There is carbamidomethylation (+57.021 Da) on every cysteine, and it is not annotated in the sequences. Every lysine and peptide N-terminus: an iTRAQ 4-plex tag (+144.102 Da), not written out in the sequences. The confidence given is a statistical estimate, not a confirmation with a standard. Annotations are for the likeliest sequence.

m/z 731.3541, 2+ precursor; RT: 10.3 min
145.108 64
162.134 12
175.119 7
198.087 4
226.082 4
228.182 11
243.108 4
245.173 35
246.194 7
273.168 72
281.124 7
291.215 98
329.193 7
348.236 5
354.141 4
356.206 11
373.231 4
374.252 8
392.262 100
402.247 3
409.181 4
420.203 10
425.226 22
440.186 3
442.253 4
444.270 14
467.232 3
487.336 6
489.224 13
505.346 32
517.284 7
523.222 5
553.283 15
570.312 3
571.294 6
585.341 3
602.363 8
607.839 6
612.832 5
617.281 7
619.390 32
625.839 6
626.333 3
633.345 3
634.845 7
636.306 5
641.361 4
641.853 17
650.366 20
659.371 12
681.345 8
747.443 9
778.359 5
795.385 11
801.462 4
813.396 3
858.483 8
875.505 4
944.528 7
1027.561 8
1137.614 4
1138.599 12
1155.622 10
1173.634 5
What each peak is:
145.108 → whole tag
243.108 → int QN
245.173 → a1
273.168 → b1
291.215 → y1
356.206 → b2-CH4SO
374.252 → y2-H2O
392.262 → y2
420.203 → b2
487.336 → y3-H2O
489.224 → b3-H3PO4
505.346 → y3
602.363 → y4-NH3
617.281 → b4-H3PO4
619.390 → y4
747.443 → y5
858.483 → y6-NH3
875.505 → y6
944.528 → y7-H3PO4
Possible sequences: {"QM[Oxidation]S[Phospho]QQNLTK": "firm"}
Modifications: oxidation on M2 and phosphorylation on S3
Calculated mass: 1460.6938 Da
Precursor mass error: -0.1 ppm
Bonds covered: 8 of 8
Source protein: Adenomatous polyposis coli protein (APC, P25054)
Protein's organism: Homo sapiens
Order taken from the database: none

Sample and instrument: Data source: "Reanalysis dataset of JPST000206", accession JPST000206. The sample under study is from Homo sapiens. Sample conditions: strain: HCT116; material: cells; extract: IMAC phosphopeptide enrichment; itraq mix: metastatic clone (116, 117) and non-metastatic parent clone (114, 115). Peptides were produced with trypsin as the protease. What were the spectra measured on? LTQ Orbitrap Velos.